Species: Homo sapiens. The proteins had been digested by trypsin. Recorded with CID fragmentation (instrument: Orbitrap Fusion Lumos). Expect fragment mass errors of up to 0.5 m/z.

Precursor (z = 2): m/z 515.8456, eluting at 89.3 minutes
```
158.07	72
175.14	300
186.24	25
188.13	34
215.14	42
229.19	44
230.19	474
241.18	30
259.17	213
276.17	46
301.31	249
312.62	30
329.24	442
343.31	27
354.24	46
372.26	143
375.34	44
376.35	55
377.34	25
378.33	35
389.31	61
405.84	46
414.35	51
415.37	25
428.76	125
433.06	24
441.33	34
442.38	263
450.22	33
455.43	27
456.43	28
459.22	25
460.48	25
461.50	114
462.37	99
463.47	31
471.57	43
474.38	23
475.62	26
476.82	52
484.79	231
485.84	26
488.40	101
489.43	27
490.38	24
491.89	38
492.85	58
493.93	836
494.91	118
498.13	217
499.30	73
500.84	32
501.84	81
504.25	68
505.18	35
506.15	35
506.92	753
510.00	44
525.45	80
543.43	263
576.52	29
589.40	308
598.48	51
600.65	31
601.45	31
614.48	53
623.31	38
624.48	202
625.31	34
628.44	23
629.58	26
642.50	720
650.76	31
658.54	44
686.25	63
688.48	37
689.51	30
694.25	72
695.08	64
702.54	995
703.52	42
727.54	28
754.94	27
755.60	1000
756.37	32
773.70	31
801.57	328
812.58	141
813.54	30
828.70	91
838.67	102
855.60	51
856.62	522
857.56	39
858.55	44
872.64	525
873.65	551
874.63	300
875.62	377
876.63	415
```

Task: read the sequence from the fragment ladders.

The precursor appears at m/z 515.8456 with charge 2+; its neutral mass is 1029.677 Da.

y series from the C-terminal end, starting value H2O + H+ (19.018):
y1 175.14: +156.12 = R
y2 276.17: +101.03 = T
y3 389.31: +113.14 = L/I
y4 488.40: +99.09 = V
y5 589.40: +101.00 = T
y6 702.54: +113.14 = L/I
Last y ion to MH+: 328.14 = V with the terminal +229.16

Reading the b ions from the N-terminus, with a proton (1.007) as the start:
b1 329.24: +328.23 = V with the terminal +229.16
b2 442.38: +113.14 = L/I
b3 543.43: +101.05 = T
b4 642.50: +99.07 = V
b5 755.60: +113.10 = L/I
b6 856.62: +101.02 = T
Gap from the last b ion to MH+ - H2O: 156.05 = R

The spectrum is assigned to (tmt)-VITVLTR, calculated mass 1029.675 Da. Telling L from I takes more than these masses.

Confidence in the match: 0.99
Peak identities: y(1) at 175.14, y(2)-NH3 at 259.17, y(2) at 276.17, a(1) at 301.31, b(1) at 329.24, y(3)-NH3 at 372.26, y(3) at 389.31, a(2) at 414.35, b(2) at 442.38, y(4) at 488.40, y(4) 13C at 489.43, precursor-H2O++ at 506.92, b(3)-H2O at 525.45, b(3) at 543.43, y(5) at 589.40, b(4)-H2O at 624.48, b(4)-H2O 13C at 625.31, b(4) at 642.50, y(6) at 702.54, y(6) 13C at 703.52, b(5) at 755.60, b(6)-H2O at 838.67, b(6) at 856.62, b(6) 13C at 857.56